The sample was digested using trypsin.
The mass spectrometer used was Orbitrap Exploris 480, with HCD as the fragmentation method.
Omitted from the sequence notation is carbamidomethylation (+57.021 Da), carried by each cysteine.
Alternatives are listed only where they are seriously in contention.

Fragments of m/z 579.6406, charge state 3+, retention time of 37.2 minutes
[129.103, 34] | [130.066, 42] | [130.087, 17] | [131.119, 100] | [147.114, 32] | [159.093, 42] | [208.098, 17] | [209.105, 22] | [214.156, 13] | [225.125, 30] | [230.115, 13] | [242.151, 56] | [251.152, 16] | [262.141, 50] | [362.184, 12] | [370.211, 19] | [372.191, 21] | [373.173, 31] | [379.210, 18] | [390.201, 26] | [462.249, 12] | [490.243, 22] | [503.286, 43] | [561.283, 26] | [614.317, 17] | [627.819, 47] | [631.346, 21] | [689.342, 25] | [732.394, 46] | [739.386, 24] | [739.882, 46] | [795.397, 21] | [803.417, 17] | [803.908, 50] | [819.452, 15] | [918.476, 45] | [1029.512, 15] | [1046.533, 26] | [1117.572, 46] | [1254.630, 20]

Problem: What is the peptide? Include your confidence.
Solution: LQQLHAQWTQLQDK - very strong, 99%

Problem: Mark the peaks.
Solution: 147.11 is y1 +K; 262.14 is y2 +D; 390.20 is y3 +Q; 503.29 is y4 +L; 631.35 is y5 +Q; 732.39 is y6 +T; 918.48 is y7 +W; 1046.53 is y8 +Q; 1117.57 is y9 +A; 1254.63 is y10 +H; 627.82 is y10²⁺; 242.15 is b2 +LQ; 370.21 is b3 +Q; 819.45 is b7; 129.10 is y1-H2O; 130.09 is y1-NH3; 372.19 is y3-H2O; 373.17 is y3-NH3; 614.32 is y5-NH3; 1029.51 is y8-NH3; 739.39 is y12-H2O²⁺; 739.88 is y12-NH3²⁺; 803.42 is y13-H2O²⁺; 803.91 is y13-NH3²⁺; 225.13 is b2-NH3; 214.16 is a2; 209.11 is int. HA; 230.12 is int. TQ; 251.15 is int. LH; 379.21 is int. QLH; 159.09 is imm. W

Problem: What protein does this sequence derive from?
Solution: Spectrin alpha chain isoform X1 (LOC113494614, A0A7E5VKL6), residues 869 to 882.

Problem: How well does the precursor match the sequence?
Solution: -0.3 ppm, based on a calculated m/z of 579.6408.

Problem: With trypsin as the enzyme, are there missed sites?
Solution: None.

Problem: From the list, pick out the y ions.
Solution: y1, y2, y3, y4, y5, y6, y7, y8, y9 and y10.